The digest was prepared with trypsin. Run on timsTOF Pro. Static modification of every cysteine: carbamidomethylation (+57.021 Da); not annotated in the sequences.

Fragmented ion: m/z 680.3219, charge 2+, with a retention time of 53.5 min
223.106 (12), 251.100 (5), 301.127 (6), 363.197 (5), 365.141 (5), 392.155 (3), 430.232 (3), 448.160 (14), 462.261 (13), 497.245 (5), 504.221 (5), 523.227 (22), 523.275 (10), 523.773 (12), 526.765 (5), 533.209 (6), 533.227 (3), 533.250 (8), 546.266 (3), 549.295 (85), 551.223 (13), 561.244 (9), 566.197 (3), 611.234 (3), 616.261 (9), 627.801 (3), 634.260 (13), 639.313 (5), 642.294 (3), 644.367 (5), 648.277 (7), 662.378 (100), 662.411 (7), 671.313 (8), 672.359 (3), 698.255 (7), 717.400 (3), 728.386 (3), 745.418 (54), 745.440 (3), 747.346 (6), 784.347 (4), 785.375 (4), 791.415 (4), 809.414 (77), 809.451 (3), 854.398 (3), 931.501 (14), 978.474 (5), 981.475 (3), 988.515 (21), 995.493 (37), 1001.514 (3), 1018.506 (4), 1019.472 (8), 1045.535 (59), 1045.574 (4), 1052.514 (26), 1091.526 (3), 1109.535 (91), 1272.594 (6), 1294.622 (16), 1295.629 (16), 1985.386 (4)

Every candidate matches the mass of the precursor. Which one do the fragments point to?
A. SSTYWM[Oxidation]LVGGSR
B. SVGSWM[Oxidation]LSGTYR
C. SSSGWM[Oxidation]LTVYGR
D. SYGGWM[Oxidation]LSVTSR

D; SYGGWM[Oxidation]LSVTSR.

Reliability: confident
Peak assignments: 363.197 y3, 462.261 y4, 549.295 y5, 662.378 y6, 809.414 y7, 995.493 y8, 1052.514 y9, 526.765 y9 2+, 1109.535 y10, 1272.594 y11, 251.100 b2, 365.141 b4, 551.223 b5, 698.255 b6, 644.367 y6-H2O, 745.418 y7-CH4SO, 978.474 y8-NH3, 988.515 y9-CH4SO, 1045.535 y10-CH4SO, 1091.526 y10-H2O, 546.266 y10-H2O 2+, 627.801 y11-H2O 2+, 533.209 b5-H2O, 634.260 b6-CH4SO, 747.346 b7-CH4SO, 223.106 a2, 523.227 a5, 671.313 parent-H2O 2+, 301.127 internal-GGW, 448.160 internal-GGWM[Oxidation], 504.221 internal-GWM[Oxidation]L